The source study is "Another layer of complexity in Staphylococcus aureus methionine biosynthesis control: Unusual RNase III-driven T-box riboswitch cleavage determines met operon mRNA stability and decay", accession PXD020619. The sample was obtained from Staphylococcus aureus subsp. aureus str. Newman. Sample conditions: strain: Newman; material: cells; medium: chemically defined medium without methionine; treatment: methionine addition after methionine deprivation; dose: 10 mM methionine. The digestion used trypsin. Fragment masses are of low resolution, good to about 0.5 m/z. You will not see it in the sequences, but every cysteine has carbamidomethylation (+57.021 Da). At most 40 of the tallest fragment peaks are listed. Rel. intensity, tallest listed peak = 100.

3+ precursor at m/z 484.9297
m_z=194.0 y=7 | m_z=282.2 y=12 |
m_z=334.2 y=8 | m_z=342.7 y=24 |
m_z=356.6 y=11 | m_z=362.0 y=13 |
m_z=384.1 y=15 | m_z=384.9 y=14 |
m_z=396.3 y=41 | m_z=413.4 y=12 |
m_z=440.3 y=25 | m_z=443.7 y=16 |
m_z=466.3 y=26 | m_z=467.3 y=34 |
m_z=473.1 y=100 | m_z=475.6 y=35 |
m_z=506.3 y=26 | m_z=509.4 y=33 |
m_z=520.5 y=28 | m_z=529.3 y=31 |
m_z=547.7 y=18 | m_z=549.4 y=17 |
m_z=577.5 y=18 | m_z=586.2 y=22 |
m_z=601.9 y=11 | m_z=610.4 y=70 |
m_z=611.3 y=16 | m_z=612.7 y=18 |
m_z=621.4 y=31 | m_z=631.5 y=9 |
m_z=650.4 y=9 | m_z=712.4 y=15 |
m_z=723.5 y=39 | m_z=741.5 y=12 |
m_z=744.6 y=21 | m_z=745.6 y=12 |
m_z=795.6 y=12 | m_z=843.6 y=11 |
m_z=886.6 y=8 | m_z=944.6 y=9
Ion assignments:
- b8^2+, 473.1
- y5, 610.4
- y3, 396.3
- y4, 509.4
- y10-18^2+, 621.4
- b9^2+, 529.3
- b9-18^2+, 520.5
- y11^3+, 466.3
- b10^2+, 586.2
- b10-18^2+, 577.5
- b5, 549.4
- y5 M+1, 611.3
- b6, 712.4
- y6, 741.5
- y2, 282.2
- b7-18^2+, 413.4
- b7, 843.6
- b8, 944.6
- b2, 194.0
Proposed peptide: GK(+8)LNQYMTLNPR(+10) (confidence 99%)
Elemental formula: C50[13C]12H103N13[15N]6O18S
Calculated mass: 1451.7674 Da
Precursor error: -0.1 ppm
Precursor neutral mass: 1451.767 Da